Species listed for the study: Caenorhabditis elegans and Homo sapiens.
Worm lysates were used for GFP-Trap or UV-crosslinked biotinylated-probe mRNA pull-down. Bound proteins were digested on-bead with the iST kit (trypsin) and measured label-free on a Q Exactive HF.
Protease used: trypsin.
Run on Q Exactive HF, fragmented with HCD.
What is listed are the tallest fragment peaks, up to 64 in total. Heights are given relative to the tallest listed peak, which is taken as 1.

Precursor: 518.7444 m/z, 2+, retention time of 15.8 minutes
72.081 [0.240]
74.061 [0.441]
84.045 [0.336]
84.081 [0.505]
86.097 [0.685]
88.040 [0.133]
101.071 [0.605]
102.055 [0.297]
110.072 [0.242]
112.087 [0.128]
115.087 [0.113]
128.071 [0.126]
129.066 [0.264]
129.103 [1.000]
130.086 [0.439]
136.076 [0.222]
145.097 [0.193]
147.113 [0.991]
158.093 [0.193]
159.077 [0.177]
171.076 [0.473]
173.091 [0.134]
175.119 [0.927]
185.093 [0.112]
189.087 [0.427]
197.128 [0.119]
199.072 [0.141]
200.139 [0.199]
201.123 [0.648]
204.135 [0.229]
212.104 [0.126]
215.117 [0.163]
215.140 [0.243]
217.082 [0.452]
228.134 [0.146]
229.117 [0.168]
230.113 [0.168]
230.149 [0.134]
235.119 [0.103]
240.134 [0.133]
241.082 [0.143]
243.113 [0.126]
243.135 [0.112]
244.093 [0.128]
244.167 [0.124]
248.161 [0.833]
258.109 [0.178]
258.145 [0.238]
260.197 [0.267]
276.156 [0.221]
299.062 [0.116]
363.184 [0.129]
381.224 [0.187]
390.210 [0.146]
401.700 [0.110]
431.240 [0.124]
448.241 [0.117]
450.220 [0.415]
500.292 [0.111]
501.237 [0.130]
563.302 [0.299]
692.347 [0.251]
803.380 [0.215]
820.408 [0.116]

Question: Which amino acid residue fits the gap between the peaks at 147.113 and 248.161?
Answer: Gap of 101.048 observed, consistent with residue mass 101.048 for threonine (T).

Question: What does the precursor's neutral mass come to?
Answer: From (m/z − 1.00728) × 2 we get 1035.474 Da.

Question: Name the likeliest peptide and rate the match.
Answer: TDQELSDTK (firm)

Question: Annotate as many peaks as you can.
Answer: a1 = 74.06; imm(E-18) = 84.05; imm(K-17) = 84.08; imm(L/I) = 86.10; imm(D) = 88.04; imm(Q) = 101.07; imm(E) = 102.06; y1-18 = 129.10; y1-17 = 130.09; y1 = 147.11; a2 = 189.09; b2-18 = 199.07; b2 = 217.08; y2-18 = 230.15; y2 = 248.16; y3 = 363.18; y7-18(2+) = 401.70; y4 = 450.22; y5 = 563.30; y6 = 692.35; y7-17 = 803.38; y7 = 820.41

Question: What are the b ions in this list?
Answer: b2.

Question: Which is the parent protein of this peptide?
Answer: Myosin-3 (myo-3, P12844, Caenorhabditis elegans), residues 956 to 964.

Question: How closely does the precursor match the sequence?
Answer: By calculation the m/z is 518.7433, which means an error of +2.1 ppm.

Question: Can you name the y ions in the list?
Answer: y1, y2, y3, y4, y5, y6 and y7.